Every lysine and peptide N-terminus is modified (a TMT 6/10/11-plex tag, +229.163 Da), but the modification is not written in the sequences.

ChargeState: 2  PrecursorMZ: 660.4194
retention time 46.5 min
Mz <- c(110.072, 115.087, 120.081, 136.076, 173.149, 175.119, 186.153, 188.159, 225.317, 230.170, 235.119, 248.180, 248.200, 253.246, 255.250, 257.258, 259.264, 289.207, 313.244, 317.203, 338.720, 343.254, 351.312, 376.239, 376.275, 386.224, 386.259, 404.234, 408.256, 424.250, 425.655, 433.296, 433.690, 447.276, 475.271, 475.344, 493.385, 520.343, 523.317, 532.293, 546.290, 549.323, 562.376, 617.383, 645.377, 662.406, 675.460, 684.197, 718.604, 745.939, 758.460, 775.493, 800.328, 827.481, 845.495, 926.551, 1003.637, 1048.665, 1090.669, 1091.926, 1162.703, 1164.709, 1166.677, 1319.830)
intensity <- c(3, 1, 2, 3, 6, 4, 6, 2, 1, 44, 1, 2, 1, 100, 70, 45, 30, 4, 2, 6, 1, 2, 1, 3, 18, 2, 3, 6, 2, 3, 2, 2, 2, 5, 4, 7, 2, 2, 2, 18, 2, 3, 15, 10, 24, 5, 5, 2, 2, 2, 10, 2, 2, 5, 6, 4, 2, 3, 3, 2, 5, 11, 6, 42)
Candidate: SSAGLISVK [99%]
Modified residues: only the fixed ones; Calculated monoisotopic mass: 1318.8226 Da; Error: +1.2 ppm; Intensity explained: 41%; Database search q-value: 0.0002; Protein: SUI1 domain-containing protein (KIW84_076237, A0A9D4VVZ4); Location: 352-360; Precursor neutral mass: 1318.824 Da
Peak identities: 376.275: y1, 475.344: y2, 562.376: y3, 675.460: y4, 1003.637: y8, 317.203: b1, 404.234: b2, 475.271: b3, 532.293: b4, 645.377: b5, 758.460: b6, 845.495: b7, 386.259: y5-NH3++, 386.224: b2-H2O, 827.481: b7-H2O, 926.551: b8-H2O, 289.207: a1, 376.239: a2, 447.276: a3, 617.383: a5, 1319.830: precursor, 230.170: cleaved tag

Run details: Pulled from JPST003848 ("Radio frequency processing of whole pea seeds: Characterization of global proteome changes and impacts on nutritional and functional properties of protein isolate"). In terms of species, the sample is from Lathyrus oleraceus subsp. oleraceus. Experimental condition: material: seed protein isolate. Proteins were subjected to digestion with trypsin. Instrument of acquisition: Q Exactive.